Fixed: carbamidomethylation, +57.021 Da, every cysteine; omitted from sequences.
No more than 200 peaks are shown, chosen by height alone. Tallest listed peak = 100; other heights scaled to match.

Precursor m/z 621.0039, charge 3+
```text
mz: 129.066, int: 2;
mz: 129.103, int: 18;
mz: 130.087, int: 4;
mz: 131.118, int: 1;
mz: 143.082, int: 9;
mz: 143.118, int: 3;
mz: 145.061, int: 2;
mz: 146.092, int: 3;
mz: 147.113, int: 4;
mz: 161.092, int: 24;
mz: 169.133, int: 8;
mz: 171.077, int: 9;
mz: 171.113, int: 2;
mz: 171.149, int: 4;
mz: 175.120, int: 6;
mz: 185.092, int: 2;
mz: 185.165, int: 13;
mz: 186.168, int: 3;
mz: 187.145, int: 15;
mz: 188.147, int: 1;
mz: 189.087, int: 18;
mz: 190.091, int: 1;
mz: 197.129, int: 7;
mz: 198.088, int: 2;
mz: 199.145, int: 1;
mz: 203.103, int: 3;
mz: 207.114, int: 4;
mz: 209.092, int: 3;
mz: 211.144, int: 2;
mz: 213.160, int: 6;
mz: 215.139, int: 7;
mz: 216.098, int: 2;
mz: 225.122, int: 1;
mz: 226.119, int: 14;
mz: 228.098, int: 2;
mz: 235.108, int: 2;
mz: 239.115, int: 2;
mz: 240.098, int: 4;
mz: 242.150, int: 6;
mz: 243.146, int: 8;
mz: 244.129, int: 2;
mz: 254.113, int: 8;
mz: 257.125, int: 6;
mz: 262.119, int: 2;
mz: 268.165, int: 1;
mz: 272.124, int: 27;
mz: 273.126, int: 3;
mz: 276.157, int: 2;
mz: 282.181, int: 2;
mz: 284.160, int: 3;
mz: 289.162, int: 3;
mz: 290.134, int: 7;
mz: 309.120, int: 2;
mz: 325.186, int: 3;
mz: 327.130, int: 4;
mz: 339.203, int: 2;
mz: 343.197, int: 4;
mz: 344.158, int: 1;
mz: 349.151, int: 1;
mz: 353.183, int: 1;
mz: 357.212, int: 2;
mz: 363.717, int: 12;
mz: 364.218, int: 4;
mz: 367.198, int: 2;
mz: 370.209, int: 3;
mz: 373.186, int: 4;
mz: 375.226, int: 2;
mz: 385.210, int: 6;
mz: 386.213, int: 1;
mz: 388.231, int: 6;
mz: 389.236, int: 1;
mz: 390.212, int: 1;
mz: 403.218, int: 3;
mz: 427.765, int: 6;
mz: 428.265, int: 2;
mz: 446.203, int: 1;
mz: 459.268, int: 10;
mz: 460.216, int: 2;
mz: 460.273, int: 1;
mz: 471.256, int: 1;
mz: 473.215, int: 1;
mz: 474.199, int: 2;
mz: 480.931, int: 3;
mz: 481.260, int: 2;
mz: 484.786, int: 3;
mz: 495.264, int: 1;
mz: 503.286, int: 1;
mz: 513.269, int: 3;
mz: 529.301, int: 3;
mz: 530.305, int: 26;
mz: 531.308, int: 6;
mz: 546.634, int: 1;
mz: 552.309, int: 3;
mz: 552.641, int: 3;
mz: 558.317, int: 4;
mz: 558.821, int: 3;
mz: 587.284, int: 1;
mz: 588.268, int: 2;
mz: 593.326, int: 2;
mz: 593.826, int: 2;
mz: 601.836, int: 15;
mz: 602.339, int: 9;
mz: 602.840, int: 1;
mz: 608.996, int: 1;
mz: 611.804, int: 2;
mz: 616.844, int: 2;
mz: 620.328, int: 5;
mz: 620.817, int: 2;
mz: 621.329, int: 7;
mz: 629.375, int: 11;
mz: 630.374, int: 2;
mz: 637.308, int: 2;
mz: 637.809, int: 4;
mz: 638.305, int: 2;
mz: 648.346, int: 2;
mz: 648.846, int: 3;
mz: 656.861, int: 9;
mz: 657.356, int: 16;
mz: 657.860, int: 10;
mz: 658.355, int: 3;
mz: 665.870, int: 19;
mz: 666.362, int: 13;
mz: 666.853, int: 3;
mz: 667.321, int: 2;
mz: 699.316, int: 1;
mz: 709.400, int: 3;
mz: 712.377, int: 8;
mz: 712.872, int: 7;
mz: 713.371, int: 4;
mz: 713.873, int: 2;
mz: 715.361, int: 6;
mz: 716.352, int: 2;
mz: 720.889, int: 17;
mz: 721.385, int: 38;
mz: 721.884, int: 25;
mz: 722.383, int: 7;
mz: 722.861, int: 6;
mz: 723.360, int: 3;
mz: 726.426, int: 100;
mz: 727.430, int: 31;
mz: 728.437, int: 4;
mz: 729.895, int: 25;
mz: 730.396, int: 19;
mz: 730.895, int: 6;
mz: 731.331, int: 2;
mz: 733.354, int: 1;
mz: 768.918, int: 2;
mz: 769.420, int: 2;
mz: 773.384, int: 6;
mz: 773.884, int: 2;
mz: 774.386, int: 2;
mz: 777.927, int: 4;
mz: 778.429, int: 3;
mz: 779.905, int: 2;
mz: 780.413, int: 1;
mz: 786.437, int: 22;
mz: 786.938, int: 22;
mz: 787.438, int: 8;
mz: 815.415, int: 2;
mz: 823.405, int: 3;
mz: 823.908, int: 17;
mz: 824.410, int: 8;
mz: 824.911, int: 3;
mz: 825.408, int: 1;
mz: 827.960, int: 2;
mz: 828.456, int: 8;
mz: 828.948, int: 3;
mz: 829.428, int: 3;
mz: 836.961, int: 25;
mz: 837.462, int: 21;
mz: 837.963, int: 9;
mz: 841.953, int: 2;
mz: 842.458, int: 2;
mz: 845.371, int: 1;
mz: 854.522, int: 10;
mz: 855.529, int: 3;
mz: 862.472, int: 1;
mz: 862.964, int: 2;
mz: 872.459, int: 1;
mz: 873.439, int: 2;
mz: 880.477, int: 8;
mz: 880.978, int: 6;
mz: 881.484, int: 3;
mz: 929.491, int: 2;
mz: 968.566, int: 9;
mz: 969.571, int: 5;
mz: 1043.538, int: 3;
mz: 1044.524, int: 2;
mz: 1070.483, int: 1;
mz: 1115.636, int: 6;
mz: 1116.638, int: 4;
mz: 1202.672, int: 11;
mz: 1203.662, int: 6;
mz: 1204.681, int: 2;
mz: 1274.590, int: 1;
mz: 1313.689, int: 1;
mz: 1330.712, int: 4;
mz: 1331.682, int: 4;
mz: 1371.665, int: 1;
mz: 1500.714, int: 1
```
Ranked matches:
1. TSTLQQSFNKPVAAVNR (99%)
Mods: none; Calculated mass: 1859.9854 Da; Error: +2.4 ppm; Intensity explained: 71%; Backbone bonds with an ion: 16 of 16; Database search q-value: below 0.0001; From protein: Translation initiation factor IF-2 (infB, Q7MYY7); Species: Photorhabdus laumondii; Neutral mass: 1859.990 Da
Assigned peaks: 143.082 = internal AA | 143.118 = internal VA-CO | 161.092 = a2 | 169.133 = internal PV-CO | 171.077 = b2-H2O | 171.113 = internal VA | 175.120 = y1 | 187.145 = internal TL-CO | 188.147 = internal TL-CO isotope | 189.087 = b2 | 190.091 = b2 isotope | 197.129 = internal PV | 198.088 = internal QS-H2O | 207.114 = internal SF-CO | 215.139 = internal TL | 216.098 = internal QS | 235.108 = internal SF | 242.150 = internal LQ | 243.146 = internal NK | 257.125 = internal QQ | 262.119 = internal FN | 268.165 = internal PVA | 272.124 = b3-H2O | 273.126 = b3-H2O isotope | 289.162 = y2 | 290.134 = b3 | 325.186 = internal TLQ-H2O | 339.203 = internal PVAA | 343.197 = internal TLQ | 344.158 = internal QQS | 349.151 = internal SFN | 363.717 = y7 2+ | 364.218 = y7 2+ isotope | 370.209 = internal LQQ | 375.226 = a4 | 385.210 = b4-H2O | 386.213 = b4-H2O isotope | 388.231 = y3 | 389.236 = y3 isotope | 390.212 = internal FNK | 403.218 = b4 | 427.765 = y8 2+ | 428.265 = y8 2+ isotope | 459.268 = y4 | 460.273 = y4 isotope | 471.256 = internal TLQQ | 484.786 = y9 2+ | 513.269 = b5-H2O | 530.305 = y5 | 531.308 = y5 isotope | 552.309 = internal PVAAVN | 558.317 = y10 2+ | 558.821 = y10 2+ isotope | 593.326 = y11-NH3 2+ | 593.826 = y11-NH3 2+ isotope | 601.836 = y11 2+ | 602.339 = y11 2+ isotope | 602.840 = y11 2+ 2nd isotope | 629.375 = y6 | 630.374 = y6 isotope | 656.861 = y12-H2O 2+ | 665.870 = y12 2+ | 666.362 = y12 2+ isotope | 666.853 = y12 2+ 2nd isotope | 709.400 = y7-NH3 | 720.889 = y13-H2O 2+ | 721.385 = y13-NH3 2+ | 721.884 = y13-NH3 2+ isotope | 722.383 = y13-NH3 2+ 2nd isotope | 726.426 = y7 | 727.430 = y7 isotope | 728.437 = y7 2nd isotope | 729.895 = y13 2+ | 730.396 = y13 2+ isotope | 730.895 = y13 2+ 2nd isotope | 786.437 = y14 2+ | 786.938 = y14 2+ isotope | 787.438 = y14 2+ 2nd isotope | 827.960 = y15-H2O 2+ | 836.961 = y15 2+ | 837.462 = y15 2+ isotope | 837.963 = y15 2+ 2nd isotope | 854.522 = y8 | 855.529 = y8 isotope | 880.477 = y16 2+ | 880.978 = y16 2+ isotope | 881.484 = y16 2+ 2nd isotope | 968.566 = y9 | 969.571 = y9 isotope | 1115.636 = y10 | 1116.638 = y10 isotope | 1202.672 = y11 | 1203.662 = y11 isotope | 1204.681 = y11 2nd isotope | 1313.689 = b12-H2O | 1330.712 = y12
Probable second peptide in the scan: VVNTLGEPIDGK, 2+, precursor 621.34. Ions: 147.113 = y1 | 199.145 = b2 | 529.301 = y5 | 715.361 = y7 | 828.456 = y8 | 929.491 = y9 | 1043.538 = y10

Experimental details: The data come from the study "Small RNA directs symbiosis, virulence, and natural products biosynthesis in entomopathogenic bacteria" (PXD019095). The sample was sourced from Photorhabdus laumondii. The protease used was trypsin. Data acquired on Q Exactive.